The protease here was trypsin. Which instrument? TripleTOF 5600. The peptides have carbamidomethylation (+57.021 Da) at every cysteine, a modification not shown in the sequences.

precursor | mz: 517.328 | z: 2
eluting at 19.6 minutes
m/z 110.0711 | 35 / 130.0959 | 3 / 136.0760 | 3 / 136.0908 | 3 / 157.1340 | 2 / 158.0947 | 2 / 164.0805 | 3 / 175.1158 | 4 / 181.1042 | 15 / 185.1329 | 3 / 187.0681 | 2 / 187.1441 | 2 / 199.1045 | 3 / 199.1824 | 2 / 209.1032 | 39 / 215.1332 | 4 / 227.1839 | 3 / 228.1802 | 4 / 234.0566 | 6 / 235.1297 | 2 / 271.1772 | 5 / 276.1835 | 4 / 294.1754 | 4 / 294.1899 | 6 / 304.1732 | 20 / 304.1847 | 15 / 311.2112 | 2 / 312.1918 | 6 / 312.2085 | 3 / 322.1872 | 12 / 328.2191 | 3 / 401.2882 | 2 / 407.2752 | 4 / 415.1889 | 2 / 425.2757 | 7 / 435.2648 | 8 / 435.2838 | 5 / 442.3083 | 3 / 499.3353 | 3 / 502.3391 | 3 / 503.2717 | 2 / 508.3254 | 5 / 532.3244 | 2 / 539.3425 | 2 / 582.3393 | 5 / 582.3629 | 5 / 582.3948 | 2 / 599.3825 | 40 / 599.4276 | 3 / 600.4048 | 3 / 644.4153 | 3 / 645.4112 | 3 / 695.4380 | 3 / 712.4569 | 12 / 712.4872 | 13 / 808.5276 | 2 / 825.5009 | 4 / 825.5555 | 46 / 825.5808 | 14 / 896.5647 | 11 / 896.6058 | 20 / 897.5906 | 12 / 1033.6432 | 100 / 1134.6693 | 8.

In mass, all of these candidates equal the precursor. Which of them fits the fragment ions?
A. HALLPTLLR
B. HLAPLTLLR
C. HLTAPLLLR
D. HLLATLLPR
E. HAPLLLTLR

A
How many b and y ions does each candidate match? 11 for A, 7 for B, 3 for C, 4 for D and 7 for E.

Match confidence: firm
Assigned peaks:
110.0711	H immonium
158.0947	y1-17
175.1158	y1
181.1042	a2
199.1045	internal PT
209.1032	b2
271.1772	y2-17
294.1899	a3
304.1732	b3-18
312.1918	internal LPT
322.1872	b3
328.2191	internal TLL
401.2882	y3
407.2752	a4
425.2757	internal LLPT
435.2648	b4
502.3391	y4
508.3254	p-18^2+
532.3244	b5
582.3629	y5-17
599.3825	y5
695.4380	y6-17
712.4569	y6
808.5276	y7-17
825.5555	y7
896.6058	y8
1033.6432	p